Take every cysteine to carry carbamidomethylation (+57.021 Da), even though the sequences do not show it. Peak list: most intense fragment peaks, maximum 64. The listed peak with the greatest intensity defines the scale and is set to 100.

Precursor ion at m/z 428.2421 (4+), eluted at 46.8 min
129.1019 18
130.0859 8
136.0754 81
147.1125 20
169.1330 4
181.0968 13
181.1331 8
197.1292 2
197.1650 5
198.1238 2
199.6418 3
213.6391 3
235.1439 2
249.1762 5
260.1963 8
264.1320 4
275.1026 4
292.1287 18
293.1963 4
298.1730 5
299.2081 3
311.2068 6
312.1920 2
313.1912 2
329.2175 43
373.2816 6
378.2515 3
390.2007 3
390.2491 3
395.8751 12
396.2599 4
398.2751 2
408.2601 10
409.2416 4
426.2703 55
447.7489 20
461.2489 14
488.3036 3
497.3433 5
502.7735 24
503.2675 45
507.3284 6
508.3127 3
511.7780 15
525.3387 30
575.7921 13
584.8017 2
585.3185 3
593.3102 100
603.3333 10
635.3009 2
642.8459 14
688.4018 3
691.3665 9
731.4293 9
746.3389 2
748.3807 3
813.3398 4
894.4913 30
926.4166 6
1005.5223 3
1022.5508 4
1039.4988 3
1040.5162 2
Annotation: 147.1125 (y1), 260.1963 (y2), 373.2816 (y3), 488.3036 (y4), 603.3333 (y5), 731.4293 (y6), 894.4913 (y7), 447.7489 (y7 2+), 1022.5508 (y8), 511.7780 (y8 2+), 593.3102 (y9 2+), 395.8751 (y9 3+), 642.8459 (y10 2+), 691.3665 (y11 2+), 461.2489 (y11 3+), 329.2175 (b3), 426.2703 (b4), 213.6391 (b4 2+), 525.3387 (b5), 688.4018 (b6), 129.1019 (y1-H2O), 130.0859 (y1-NH3), 585.3185 (y5-H2O), 1005.5223 (y8-NH3), 502.7735 (y8-H2O 2+), 503.2675 (y8-NH3 2+), 584.8017 (y9-NH3 2+), 198.1238 (b2-H2O), 311.2068 (b3-H2O), 312.1920 (b3-NH3), 408.2601 (b4-H2O), 409.2416 (b4-NH3), 507.3284 (b5-H2O), 508.3127 (b5-NH3), 398.2751 (a4), 497.3433 (a5), 169.1330 (internal PV-CO), 197.1292 (internal PV), 264.1320 (internal YQ-CO), 292.1287 (internal YQ), 298.1730 (internal SLP), 136.0754 (immonium Y)
Hits:
1. KSLPVYQYKDDLLK (99%)
Elemental formula: C80H128N18O23 | Precursor mass error: -0.4 ppm | Share of listed intensity explained: 87% | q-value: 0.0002 | From protein: Pre-mRNA-splicing factor ATP-dependent RNA helicase-like protein cdc28 (cdc28, Q10752) | Residues: 416-429 | Taxon: Schizosaccharomyces pombe | Neutral mass: 1708.939 Da

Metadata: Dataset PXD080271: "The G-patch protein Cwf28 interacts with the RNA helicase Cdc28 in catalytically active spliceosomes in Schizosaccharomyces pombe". The analysed material came from Schizosaccharomyces pombe. Sample conditions: strain: h- cwf28-TAP::KanMX4; genotype: Cwf28 C-terminally TAP-tagged; material: tandem affinity purification eluate from cells; treatment: bait: Cwf28-TAP; medium: YE + 5S, 32 °C; extract: tandem affinity purification, tryptic digest. Proteins were proteolysed with trypsin. Instrument: LTQ Orbitrap Elite; fragmentation: HCD.